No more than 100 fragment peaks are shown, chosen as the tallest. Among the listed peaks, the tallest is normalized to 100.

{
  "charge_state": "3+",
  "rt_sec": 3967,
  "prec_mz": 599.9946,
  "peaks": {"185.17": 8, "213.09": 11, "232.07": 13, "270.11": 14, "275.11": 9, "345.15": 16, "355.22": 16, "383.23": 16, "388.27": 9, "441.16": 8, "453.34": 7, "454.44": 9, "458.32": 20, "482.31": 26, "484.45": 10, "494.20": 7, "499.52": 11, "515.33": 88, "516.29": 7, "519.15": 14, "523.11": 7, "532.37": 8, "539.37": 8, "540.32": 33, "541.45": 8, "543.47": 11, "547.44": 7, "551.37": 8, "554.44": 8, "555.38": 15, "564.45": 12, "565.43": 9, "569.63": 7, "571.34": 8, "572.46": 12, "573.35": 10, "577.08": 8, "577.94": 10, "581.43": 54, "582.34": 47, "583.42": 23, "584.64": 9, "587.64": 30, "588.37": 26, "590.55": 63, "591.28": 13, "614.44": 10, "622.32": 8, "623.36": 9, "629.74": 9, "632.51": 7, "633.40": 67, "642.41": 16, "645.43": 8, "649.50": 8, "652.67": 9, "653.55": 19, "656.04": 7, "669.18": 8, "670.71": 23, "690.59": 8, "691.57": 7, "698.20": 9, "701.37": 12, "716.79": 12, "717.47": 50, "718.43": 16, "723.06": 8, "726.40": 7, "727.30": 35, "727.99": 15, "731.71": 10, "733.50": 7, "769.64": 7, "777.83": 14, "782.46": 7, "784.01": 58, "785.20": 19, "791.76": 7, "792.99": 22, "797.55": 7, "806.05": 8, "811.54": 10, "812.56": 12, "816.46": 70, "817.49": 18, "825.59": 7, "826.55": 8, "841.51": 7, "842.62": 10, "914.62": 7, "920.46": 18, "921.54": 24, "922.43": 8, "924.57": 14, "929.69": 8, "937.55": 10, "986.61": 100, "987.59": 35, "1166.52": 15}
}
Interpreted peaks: 232.07 (y_2), 345.15 (y_3), 458.32 (y_4), 515.33 (y_5), 614.44 (y_6), 701.37 (y_7), 629.74 (y_12 2+), 792.99 (y_15 2+), 842.62 (y_16 2+), 441.16 (b_4), 540.32 (b_5), 653.55 (b_6), 782.46 (b_7), 642.41 (b_12 2+), 727.30 (b_14 2+), 784.01 (b_15 2+), 812.56 (b_16 2+), 633.40 (b_12-H2O 2+), 516.29 (y_5 isotope), 541.45 (b_5 isotope)
Peptide call: NVNLVIEEGESVGILGR [secure, 99%]
Precursor error: -0.7 ppm; Explained intensity: 28%; Neutral mass: 1796.962 Da

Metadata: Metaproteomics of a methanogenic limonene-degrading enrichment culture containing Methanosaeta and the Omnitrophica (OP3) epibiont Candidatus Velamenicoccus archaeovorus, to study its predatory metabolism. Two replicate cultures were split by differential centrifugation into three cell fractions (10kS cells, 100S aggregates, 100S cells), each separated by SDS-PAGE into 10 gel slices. The peptides result from digestion with trypsin. Tandem mass spectra were obtained on LTQ Orbitrap Velos by means of CID fragmentation. Fragments were measured at unit resolution, so match them within 0.5 m/z.